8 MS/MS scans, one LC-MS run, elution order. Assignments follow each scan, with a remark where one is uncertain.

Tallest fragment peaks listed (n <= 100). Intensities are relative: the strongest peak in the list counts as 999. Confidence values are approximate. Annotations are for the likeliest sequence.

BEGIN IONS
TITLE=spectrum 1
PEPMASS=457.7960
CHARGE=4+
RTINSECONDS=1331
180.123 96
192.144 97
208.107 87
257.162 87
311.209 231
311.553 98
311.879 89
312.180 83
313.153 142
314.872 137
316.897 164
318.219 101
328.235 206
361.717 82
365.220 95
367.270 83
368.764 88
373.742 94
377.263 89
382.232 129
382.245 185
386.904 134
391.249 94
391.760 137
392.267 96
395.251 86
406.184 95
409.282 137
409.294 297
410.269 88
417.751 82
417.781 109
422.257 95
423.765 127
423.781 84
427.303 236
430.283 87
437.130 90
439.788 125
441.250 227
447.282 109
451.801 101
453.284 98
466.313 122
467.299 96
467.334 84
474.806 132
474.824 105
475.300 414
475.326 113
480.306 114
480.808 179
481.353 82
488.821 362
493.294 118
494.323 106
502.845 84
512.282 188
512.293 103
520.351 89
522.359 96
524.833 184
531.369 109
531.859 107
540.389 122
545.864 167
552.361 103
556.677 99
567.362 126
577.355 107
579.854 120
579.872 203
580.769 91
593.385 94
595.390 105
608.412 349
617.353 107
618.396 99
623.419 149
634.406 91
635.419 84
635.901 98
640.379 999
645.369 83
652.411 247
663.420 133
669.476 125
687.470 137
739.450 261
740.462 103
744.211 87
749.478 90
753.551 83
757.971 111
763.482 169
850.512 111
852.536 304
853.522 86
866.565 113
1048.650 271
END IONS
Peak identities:
* 313.153 = y2
* 441.250 = y3
* 512.282 = y4
* 640.379 = y5
* 739.450 = y6
* 852.536 = y7
* 1048.650 = y9
* 524.833 = y9^2+
* 757.971 = y13^2+
* 567.362 = y15^3+
* 427.303 = b4
* 488.821 = b9^2+
* 312.180 = y5-NH3^2+
* 361.717 = y6-NH3^2+
* 749.478 = y13-NH3^2+
* 409.294 = b4-H2O
* 410.269 = b4-NH3
* 635.419 = b6-NH3
* 318.219 = b6-NH3^2+
* 763.482 = b7-NH3
* 382.245 = b7-NH3^2+
* 430.283 = b8-H2O^2+
* 480.306 = b9-NH3^2+
* 453.284 = parent-H2O^4+
* 328.235 = KAK internal
* 409.282 = PVIV internal
* 467.299 = LPKQ internal
* 467.334 = KLPK internal
* 475.300 = KAKF internal
* 608.412 = PVIVKA internal
* 663.420 = PKQPVI internal
Putative IDs:
1) KGKLPKQPVIVKAKFF 0.99
Calculated mass: 1827.1498 Da | Matched intensity: 45% | Protein match: Large ribosomal subunit protein uL15 (Rpl27a, P14115) | Residues the ladder does not order: G2-K3, P5-Q7, P8-V9

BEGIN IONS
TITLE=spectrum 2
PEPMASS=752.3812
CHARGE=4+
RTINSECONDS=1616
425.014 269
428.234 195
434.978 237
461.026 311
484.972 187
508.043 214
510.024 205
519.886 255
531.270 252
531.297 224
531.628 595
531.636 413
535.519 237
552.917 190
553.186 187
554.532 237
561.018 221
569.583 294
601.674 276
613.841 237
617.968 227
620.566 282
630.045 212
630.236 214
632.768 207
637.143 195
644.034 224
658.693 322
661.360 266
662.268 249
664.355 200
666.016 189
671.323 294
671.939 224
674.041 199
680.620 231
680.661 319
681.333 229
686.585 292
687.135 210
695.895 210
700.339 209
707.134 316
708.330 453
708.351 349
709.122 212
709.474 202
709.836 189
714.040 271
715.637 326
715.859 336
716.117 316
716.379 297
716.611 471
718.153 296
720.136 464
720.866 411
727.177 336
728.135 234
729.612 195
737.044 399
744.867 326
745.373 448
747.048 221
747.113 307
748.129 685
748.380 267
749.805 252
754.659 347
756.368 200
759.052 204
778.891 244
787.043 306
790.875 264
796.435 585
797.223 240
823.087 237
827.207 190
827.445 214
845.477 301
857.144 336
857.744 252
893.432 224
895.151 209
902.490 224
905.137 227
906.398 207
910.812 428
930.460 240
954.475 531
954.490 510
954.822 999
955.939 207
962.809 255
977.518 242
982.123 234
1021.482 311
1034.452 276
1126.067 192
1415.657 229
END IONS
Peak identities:
* 1415.657 = y11
* 708.330 = y11^2+
* 955.939 = y15^2+
* 1126.067 = y18^2+
* 531.270 = b4
* 756.368 = b6
* 428.234 = b7^2+
* 796.435 = b13^2+
* 531.297 = b13^3+
* 658.693 = b17^3+
* 748.129 = parent-NH3^4+
* 531.636 = b13^3+ isotope
* 748.380 = parent-NH3^4+ isotope
Putative IDs:
1) RWTSPQVIKETHKPLGDWRYSYMQ 0.90
Calculated mass: 3005.4970 Da | Matched intensity: 15% | Protein match: Delta-1-pyrroline-5-carboxylate dehydrogenase, mitochondrial (Aldh4a1, Q8CHT0) | Residues the ladder does not order: R1-S4, P5-Q6, I8-K9, E10-K13, P14-D17, W18-Q24

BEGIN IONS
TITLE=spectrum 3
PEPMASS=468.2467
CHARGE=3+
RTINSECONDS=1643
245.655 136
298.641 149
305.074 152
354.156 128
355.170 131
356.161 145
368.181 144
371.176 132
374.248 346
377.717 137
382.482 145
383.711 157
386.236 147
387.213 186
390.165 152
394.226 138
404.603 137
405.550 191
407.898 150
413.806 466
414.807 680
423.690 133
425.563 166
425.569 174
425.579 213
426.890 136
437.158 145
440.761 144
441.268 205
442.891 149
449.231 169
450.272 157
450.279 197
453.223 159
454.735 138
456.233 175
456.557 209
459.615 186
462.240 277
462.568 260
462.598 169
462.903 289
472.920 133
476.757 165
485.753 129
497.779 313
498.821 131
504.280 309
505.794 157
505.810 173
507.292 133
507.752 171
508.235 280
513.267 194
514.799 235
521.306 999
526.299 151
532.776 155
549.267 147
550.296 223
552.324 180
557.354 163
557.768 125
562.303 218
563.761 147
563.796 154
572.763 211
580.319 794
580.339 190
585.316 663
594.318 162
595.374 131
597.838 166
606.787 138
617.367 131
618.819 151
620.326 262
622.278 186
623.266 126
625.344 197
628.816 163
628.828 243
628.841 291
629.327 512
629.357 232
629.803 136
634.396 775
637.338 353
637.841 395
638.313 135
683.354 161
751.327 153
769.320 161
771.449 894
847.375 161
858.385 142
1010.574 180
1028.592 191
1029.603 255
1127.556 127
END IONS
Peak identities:
* 521.306 = y4
* 634.396 = y5
* 771.449 = y6
* 386.236 = y6^2+
* 450.279 = y7^2+
* 1028.592 = y8
* 514.799 = y8^2+
* 580.319 = y9^2+
* 387.213 = y9^3+
* 637.338 = y10^2+
* 769.320 = b6
* 628.816 = b10^2+
* 504.280 = y4-NH3
* 617.367 = y5-NH3
* 377.717 = y6-NH3^2+
* 1010.574 = y8-H2O
* 505.794 = y8-H2O^2+
* 628.828 = y10-NH3^2+
* 751.327 = b6-H2O
* 563.761 = b9-NH3^2+
* 462.240 = parent-H2O^3+
* 462.568 = parent-NH3^3+
* 462.903 = parent-NH3^3+ isotope
* 637.841 = y10^2+ isotope
Putative IDs:
1) [Acetyl]-SNMEKHLFNLK 0.99
Calculated mass: 1401.7075 Da | Matched intensity: 35% | Residues the ladder does not order: F8-L10

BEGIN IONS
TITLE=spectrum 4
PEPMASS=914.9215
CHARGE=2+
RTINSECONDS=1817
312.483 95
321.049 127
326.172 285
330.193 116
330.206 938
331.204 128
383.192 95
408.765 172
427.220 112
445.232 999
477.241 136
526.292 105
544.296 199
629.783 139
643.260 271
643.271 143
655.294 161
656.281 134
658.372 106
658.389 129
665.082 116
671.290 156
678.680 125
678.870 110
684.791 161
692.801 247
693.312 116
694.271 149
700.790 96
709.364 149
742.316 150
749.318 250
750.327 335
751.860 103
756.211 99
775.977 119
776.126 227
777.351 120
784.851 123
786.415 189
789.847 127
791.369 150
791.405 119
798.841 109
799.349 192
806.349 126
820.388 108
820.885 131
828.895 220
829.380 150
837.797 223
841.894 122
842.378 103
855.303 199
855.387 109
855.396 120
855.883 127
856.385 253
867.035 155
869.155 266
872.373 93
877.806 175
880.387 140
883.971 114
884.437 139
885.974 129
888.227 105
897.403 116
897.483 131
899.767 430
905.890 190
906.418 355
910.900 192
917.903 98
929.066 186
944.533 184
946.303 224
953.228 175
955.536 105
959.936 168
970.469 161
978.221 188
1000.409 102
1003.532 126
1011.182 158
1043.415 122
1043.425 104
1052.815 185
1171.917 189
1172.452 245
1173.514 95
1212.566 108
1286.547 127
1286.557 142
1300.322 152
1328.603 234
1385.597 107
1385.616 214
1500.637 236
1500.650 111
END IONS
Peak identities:
* 330.206 = y3
* 445.232 = y4
* 544.296 = y5
* 786.415 = y7
* 828.895 = y14^2+
* 656.281 = b6
* 1043.415 = b9
* 1172.452 = b10
* 643.271 = b11^2+
* 692.801 = b12^2+
* 750.327 = b13^2+
* 798.841 = b14^2+
* 855.396 = b15^2+
* 427.220 = y4-H2O
* 526.292 = y5-H2O
* 820.388 = y14-NH3^2+
* 789.847 = b14-H2O^2+
* 906.418 = parent-NH3^2+
* 326.172 = DPL internal
* 799.349 = b14^2+ isotope
* 820.885 = y14-NH3^2+ isotope
Putative IDs:
1) GDPKEEEEEELVDPLT 0.99
Calculated mass: 1827.8262 Da | Matched intensity: 31% | Protein match: Cytochrome b-c1 complex subunit 6, mitochondrial (Uqcrh, P99028) | Residues the ladder does not order: G1-D2, P3-E6

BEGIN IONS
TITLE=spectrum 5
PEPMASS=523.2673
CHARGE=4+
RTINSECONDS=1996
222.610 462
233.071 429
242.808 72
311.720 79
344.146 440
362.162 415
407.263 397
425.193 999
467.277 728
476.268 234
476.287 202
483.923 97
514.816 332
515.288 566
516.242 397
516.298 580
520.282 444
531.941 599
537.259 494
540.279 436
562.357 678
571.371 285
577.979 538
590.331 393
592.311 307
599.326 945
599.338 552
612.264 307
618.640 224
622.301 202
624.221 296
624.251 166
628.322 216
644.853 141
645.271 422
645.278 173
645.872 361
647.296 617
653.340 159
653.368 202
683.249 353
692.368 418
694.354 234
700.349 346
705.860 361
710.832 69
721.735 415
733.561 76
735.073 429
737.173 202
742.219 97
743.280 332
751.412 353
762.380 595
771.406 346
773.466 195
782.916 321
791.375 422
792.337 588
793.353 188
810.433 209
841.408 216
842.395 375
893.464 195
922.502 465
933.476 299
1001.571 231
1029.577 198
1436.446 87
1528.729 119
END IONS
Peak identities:
* 407.263 = y3
* 1029.577 = y9
* 515.288 = y9^2+
* 599.338 = y11^2+
* 933.476 = y17^2+
* 645.271 = b6
* 792.337 = b7
* 842.395 = b16^2+
* 590.331 = y11-H2O^2+
* 344.146 = b3-H2O
Putative IDs:
1) SHHPADFTPAVHASLDKFL 0.45
2) SHHPADFTPAVHASLDKFI 0.45
These differ only by I and L, which have the same mass.

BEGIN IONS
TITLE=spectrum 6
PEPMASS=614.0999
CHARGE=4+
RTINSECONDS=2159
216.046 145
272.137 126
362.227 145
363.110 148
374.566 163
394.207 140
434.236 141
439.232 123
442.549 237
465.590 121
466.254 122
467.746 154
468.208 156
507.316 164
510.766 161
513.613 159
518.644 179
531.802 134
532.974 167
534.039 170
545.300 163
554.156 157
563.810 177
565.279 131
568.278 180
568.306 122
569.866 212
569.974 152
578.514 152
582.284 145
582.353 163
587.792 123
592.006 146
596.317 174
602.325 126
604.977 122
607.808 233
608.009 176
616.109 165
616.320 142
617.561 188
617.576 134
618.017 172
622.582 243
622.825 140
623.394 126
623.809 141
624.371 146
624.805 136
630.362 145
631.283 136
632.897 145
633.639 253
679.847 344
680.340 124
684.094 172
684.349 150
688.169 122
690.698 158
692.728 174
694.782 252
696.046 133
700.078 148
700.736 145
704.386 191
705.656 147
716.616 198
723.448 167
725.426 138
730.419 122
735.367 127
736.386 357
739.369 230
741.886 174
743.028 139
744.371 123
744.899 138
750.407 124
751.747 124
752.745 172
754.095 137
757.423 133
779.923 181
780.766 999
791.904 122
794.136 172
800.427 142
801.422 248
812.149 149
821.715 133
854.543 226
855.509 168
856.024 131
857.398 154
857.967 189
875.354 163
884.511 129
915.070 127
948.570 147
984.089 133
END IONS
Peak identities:
* 854.543 = y8
* 855.509 = y15^2+
* 780.766 = y22^3+
* 744.371 = b8
* 622.825 = b12^2+
* 679.847 = b13^2+
* 736.386 = b14^2+
* 800.427 = b15^2+
* 857.398 = b9-H2O
* 791.904 = b15-NH3^2+
Putative IDs:
1) IAGNM[Oxidation]GLAMKLQNLQLQPGKAKL 0.75
2) IAGNMGLAM[Oxidation]KLQNLQLQPGKAKL 0.10
The peaks do not settle the modification site.
Protein match: Sterol carrier protein 2 (Scp2, P32020)

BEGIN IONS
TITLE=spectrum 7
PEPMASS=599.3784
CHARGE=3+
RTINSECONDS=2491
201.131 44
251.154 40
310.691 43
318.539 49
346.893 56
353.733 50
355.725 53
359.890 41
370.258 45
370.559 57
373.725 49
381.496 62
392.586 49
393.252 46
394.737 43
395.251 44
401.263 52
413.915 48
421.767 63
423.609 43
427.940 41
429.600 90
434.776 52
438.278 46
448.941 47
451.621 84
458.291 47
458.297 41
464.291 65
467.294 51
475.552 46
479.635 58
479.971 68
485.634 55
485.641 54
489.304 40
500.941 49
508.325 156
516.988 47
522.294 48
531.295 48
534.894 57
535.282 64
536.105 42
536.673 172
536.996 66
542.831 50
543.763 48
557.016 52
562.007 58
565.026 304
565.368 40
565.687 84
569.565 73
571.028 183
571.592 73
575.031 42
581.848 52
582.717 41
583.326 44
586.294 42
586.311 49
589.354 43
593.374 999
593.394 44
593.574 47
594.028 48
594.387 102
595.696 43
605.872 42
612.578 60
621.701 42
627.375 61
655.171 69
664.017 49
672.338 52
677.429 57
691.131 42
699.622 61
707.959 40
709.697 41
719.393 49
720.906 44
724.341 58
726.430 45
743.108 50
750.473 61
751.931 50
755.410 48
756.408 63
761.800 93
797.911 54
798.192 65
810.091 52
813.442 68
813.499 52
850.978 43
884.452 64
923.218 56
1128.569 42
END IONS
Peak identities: -
Putative IDs: unassigned

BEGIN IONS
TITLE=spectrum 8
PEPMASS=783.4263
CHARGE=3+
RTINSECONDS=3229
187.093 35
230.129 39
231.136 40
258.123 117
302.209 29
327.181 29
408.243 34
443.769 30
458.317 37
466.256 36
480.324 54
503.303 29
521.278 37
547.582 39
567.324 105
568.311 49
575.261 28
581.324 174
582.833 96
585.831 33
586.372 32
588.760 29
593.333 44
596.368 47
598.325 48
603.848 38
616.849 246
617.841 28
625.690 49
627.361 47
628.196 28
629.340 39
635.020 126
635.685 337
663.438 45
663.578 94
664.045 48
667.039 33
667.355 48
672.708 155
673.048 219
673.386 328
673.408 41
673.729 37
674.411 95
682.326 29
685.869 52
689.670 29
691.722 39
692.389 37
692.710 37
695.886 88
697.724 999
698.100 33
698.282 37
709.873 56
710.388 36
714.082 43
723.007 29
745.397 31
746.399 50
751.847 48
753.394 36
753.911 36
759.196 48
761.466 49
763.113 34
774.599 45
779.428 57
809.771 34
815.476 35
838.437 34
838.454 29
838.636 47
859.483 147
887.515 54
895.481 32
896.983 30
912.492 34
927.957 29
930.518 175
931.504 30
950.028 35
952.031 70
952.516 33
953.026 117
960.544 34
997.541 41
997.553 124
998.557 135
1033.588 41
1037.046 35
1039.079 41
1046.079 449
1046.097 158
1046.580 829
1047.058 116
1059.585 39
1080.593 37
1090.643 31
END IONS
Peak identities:
* 302.209 = y3
* 458.317 = y4
* 586.372 = y5
* 673.408 = y6
* 859.483 = y7
* 930.518 = y8
* 997.553 = y18^2+
* 1046.079 = y19^2+
* 697.724 = y19^3+
* 258.123 = b2
* 709.873 = b13^2+
* 745.397 = b14^2+
* 838.437 = b15^2+
* 1080.593 = b19^2+
* 912.492 = y8-H2O
* 521.278 = y9-NH3^2+
* 230.129 = a2
* 327.181 = a3
* 1046.580 = y19^2+ isotope
Putative IDs:
1) AWPPLVTHGLAFQAWSQRLLG 0.90
Calculated mass: 2347.2590 Da | Matched intensity: 39% | Protein match: Hydroxyproline dehydrogenase (Prodh2, Q8VCZ9) | Residues the ladder does not order: A1-W2, P4-Q13, L20-G21

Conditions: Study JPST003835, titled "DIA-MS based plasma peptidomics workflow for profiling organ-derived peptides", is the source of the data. Organism(s): Mus musculus. Recorded for this sample: material: liver; extract: endogenous peptide extract. Enzyme: none (no digestion step). The peptides were measured on timsTOF HT.